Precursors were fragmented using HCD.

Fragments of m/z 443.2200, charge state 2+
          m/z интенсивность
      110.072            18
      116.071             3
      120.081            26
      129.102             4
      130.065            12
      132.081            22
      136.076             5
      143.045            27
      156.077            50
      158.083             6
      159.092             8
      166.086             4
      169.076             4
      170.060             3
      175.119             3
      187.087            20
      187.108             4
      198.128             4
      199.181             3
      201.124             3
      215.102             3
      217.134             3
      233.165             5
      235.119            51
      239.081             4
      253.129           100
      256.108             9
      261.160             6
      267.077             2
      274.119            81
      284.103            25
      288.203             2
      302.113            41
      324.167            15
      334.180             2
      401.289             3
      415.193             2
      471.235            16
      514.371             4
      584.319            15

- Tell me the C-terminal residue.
  Residue: histidine (H).

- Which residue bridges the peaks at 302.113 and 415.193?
  The two peaks differ by 113.080; this matches leucine or isoleucine (L/I), residue mass 113.084.

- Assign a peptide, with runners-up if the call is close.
  DWLFAPH
Confidence: probable, 90%

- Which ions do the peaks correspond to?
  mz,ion
110.07,imm H
120.08,imm F
156.08,y(1)
159.09,imm W
233.17,int LF-CO
235.12,y(2)-H2O
253.13,y(2)
261.16,int LF
274.12,a(2)
284.10,b(2)-H2O
302.11,b(2)
324.17,y(3)
415.19,b(3)
471.24,y(4)
584.32,y(5)

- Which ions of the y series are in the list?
  y1, y2, y3, y4 and y5.

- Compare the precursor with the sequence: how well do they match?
  The calculated m/z is 443.2163, so the error is +8.3 ppm.